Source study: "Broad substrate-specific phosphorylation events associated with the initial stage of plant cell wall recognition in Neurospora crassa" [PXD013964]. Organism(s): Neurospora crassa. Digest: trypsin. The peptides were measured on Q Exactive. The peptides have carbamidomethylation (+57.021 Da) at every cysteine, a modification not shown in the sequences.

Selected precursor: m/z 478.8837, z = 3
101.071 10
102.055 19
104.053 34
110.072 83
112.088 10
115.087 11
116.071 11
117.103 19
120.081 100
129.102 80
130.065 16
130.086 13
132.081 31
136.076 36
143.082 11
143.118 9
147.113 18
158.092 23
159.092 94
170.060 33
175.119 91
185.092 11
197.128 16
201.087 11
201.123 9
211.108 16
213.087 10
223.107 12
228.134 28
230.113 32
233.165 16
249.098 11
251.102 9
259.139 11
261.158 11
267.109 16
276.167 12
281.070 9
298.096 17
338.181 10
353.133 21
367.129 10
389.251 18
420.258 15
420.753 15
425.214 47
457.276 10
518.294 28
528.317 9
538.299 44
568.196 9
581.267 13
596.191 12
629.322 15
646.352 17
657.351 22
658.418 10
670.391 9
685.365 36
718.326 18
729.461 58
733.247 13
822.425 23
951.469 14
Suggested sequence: WCHEHFLSYR - high
Modifications: only the fixed ones; Calculated mass: 1433.6299 Da; Share of listed intensity explained: 42%; Backbone bonds with an ion: 7 of 9; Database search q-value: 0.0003; From protein: RNA helicase (NCU01612, Q1K557); Position in protein: 615-624; Organism: Neurospora crassa; Observed mass: 1433.629 Da
Ion assignments: {"immonium E": 102.06, "immonium H": 110.07, "immonium R-NH3": 112.09, "immonium F": 120.08, "immonium Y": 136.08, "y1-NH3": 158.09, "immonium W": 159.09, "y1": 175.12, "y2": 338.18, "y3": 425.21, "y4": 538.30, "y5": 685.37, "y6": 822.43, "y7": 951.47}